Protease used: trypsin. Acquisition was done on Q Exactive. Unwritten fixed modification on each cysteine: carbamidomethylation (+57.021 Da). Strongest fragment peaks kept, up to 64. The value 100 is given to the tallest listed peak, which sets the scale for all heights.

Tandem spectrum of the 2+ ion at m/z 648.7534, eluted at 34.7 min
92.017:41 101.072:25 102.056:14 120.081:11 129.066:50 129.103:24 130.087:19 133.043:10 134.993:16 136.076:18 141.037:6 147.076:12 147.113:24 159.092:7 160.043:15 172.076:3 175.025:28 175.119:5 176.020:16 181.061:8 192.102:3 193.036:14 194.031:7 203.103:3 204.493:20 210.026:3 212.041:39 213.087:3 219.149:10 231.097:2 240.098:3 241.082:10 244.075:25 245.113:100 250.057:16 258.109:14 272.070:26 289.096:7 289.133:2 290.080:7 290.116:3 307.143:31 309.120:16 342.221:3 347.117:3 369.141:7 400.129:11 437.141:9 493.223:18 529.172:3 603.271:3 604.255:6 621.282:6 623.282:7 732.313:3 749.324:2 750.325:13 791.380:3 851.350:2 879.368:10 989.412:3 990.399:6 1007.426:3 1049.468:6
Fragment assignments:
- y2, 307.143
- b2-H2O, 272.070
- imm Q, 101.072
- y1, 147.113
- y1-H2O, 129.103
- y1-NH3, 130.087
- y3, 493.223
- a1, 102.056
- y5, 750.325
- b3-H2O, 400.129
- y6, 879.368
- imm C(cam), 133.043
- b2, 290.080
- imm W, 159.092
- y4-NH3, 604.255
- y7-NH3, 990.399
- y4, 621.282
- b4-H2O, 529.172
- y2-NH3, 290.116
- y4-H2O, 603.271
- y7, 1007.426
- y5-H2O, 732.313
- y7-H2O, 989.412
- y2-H2O, 289.133
Proposed peptide: ECQEEQWCK
Est. probability: 99%
Modifications: only the fixed ones | Molecular formula: C52H77N15O20S2 | Theoretical neutral mass: 1295.4911 Da | Precursor error: +0.9 ppm | Matched intensity: 33% | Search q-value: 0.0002 | Neutral mass: 1295.492 Da | Stretches of unproven order: E1-C2